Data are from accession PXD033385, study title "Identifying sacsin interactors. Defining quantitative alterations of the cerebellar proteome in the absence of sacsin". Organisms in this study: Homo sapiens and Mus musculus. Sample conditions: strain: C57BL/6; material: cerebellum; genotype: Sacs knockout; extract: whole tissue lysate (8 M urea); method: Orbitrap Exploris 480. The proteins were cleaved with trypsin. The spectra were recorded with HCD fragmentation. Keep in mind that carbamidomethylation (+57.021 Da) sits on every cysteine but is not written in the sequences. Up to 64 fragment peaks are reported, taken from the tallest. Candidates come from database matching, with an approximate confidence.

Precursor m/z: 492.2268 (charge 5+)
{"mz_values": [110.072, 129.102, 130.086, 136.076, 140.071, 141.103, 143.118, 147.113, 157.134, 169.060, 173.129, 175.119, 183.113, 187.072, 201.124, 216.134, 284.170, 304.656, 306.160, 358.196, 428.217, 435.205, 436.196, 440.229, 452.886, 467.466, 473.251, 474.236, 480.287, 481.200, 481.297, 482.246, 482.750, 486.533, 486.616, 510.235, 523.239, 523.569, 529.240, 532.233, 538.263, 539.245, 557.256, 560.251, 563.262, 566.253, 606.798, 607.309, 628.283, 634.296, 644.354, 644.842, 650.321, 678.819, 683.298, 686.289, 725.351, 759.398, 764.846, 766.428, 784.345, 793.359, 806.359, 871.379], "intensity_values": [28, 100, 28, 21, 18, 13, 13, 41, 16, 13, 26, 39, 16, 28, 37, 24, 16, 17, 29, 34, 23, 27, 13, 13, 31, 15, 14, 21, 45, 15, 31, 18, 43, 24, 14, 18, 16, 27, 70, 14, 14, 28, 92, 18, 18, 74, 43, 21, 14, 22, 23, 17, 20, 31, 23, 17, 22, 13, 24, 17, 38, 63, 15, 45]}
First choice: ETSKEPAEGGDGSHRLGDAQEMR
Confidence in the match: 99%
Modified residues: none
Molecular formula: C97H157N33O40S
Calculated mass: 2456.0986 Da
Error: -0.4 ppm
Source protein: Synaptic vesicle membrane protein VAT-1 homolog-like (Vat1l, Q80TB8)
Taxon: Mus musculus
Order not fixed by the main ion series: E1-E5, P6-E8, G10-D11, R15-L16, G17-D18
Explained peaks: 110.072 (H immonium), 175.119 (y1), 306.160 (y2), 428.217 (b4-H2O), 435.205 (y3), 452.886 (y12+++), 510.235 (y14+++), 529.240 (y15+++), 538.263 (y9++), 557.256 (b5-H2O), 563.262 (y4), 606.798 (y10++), 628.283 (y18+++), 634.296 (y5), 650.321 (y11++), 678.819 (y12++), 725.351 (b7-H2O), 764.846 (y14++), 784.345 (y15-H2O++), 793.359 (y15++), 806.359 (y7)